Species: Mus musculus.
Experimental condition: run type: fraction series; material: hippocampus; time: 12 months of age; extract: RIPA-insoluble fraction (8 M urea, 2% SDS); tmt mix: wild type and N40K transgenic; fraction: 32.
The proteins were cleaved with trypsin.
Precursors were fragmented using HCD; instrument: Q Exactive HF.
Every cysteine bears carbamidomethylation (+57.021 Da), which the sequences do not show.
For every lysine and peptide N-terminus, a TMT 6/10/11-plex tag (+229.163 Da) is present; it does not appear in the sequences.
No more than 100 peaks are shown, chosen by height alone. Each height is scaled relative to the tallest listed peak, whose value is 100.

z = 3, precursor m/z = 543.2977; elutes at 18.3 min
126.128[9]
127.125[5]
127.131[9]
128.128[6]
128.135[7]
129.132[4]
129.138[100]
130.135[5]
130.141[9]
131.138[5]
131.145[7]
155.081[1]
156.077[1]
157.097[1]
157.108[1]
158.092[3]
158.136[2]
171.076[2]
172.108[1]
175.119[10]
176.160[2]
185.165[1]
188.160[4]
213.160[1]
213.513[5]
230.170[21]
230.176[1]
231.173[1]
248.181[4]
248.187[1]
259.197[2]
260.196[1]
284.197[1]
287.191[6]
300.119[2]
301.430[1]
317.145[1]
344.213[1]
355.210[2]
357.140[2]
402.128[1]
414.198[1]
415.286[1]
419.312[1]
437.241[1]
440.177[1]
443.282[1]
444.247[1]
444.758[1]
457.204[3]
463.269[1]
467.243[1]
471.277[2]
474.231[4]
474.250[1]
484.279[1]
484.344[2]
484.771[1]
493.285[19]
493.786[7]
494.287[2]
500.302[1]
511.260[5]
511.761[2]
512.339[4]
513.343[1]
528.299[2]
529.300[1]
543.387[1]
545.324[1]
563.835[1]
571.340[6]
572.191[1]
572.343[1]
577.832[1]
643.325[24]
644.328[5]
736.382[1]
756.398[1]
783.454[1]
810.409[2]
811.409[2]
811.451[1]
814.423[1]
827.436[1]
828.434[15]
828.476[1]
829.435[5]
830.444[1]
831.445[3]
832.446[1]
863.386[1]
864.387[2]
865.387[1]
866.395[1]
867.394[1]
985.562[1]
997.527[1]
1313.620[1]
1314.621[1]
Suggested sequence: GPSGDPGKP[Oxidation]GER
Conf.: 75%
Neutral mass: 1626.871 Da
Peak assignments: tag reporter 126.128; tag reporter 127.125; tag reporter 127.131; tag reporter 128.128; tag reporter 128.135; tag reporter 129.132; tag reporter 129.138; tag reporter 130.135; tag reporter 130.141; tag reporter 131.138; tag reporter 131.145; y1-H2O 157.108; y1-NH3 158.092; y1 175.119; whole tag 230.170; whole tag iso1 231.173; a1 259.197; b1 287.191; internal P[Oxidation]GE 300.119; internal PSGD 357.140; a3 443.282; y6++ 444.758; y4-NH3 457.204; b3 471.277; y4 474.231; y7-H2O++ 484.279; y7-NH3++ 484.771; y7++ 493.285; y7++ iso1 493.786; y7++ iso2 494.287; a4 500.302; internal PGK 512.339; internal PGK iso1 513.343; b4 528.299; b4 iso1 529.300; b8++ 577.832; b5 643.325; b5 iso1 644.328; internal PGKP[Oxidation]GE 811.451; y7 985.562